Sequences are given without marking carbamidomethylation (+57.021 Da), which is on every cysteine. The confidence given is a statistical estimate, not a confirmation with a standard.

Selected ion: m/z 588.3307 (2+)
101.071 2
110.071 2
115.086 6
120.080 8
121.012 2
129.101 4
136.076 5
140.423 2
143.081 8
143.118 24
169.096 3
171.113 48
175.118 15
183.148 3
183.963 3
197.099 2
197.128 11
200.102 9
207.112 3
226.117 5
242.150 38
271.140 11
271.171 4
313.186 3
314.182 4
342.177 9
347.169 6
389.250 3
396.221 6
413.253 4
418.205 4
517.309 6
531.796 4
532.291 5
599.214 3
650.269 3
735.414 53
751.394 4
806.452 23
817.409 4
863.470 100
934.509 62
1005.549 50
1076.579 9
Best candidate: VAAAGAFAQTLR
Estimated confidence: 99%
Bonds covered: 9 of 11; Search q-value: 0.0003; Order not fixed by the main ion series: F7-A8, T10-L11
Assigned peaks: 175.118 (y1); 389.250 (y3); 517.309 (y4); 735.414 (y6); 806.452 (y7); 863.470 (y8); 934.509 (y9); 1005.549 (y10); 1076.579 (y11); 171.113 (b2); 242.150 (b3); 313.186 (b4); 143.118 (a2); 115.086 (AA-CO internal); 143.081 (AA internal); 200.102 (AQ internal); 271.140 (AAAG internal); 347.169 (FAQ internal); 418.205 (AFAQ internal); 101.071 (immonium Q); 120.080 (immonium F)

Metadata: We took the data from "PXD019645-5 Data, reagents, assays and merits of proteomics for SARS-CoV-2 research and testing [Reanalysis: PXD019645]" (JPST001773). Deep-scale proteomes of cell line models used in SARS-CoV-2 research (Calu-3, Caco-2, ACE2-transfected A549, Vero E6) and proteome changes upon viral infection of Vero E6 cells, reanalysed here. enzyme=trypsin. Source instrument: Orbitrap Fusion Lumos.